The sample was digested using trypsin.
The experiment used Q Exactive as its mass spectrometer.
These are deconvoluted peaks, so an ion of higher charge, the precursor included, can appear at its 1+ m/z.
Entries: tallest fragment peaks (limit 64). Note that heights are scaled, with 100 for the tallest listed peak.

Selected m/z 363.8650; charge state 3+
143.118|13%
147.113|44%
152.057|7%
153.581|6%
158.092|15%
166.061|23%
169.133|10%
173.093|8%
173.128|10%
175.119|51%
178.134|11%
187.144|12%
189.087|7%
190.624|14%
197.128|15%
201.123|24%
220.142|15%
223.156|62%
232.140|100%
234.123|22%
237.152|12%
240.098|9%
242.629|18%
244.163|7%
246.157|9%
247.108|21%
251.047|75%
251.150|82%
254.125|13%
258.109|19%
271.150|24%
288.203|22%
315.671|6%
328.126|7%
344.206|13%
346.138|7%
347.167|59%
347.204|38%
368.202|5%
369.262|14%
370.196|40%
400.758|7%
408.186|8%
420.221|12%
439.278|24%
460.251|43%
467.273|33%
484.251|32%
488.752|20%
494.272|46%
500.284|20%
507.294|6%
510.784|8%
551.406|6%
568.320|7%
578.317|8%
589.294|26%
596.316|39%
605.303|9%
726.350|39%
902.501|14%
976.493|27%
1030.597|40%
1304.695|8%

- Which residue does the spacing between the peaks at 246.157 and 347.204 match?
  That is a gap of 101.047, so it matches threonine (T) (residue mass 101.048).

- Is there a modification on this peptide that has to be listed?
  None.

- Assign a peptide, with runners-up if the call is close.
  {"NRPVEFTAR": "firm"}

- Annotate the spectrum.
  y1-NH3 = 158.092 | y1 = 175.119 | y2 = 246.157 | b2-NH3 = 254.125 | b2 = 271.150 | y3 = 347.204 | b3 = 368.202 | a4 = 439.278 | b4 = 467.273 | y4 = 494.272 | a5 = 568.320 | b5 = 596.316 | y5-H2O = 605.303 | b6-NH3 = 726.350

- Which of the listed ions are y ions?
  y1, y2, y3 and y4.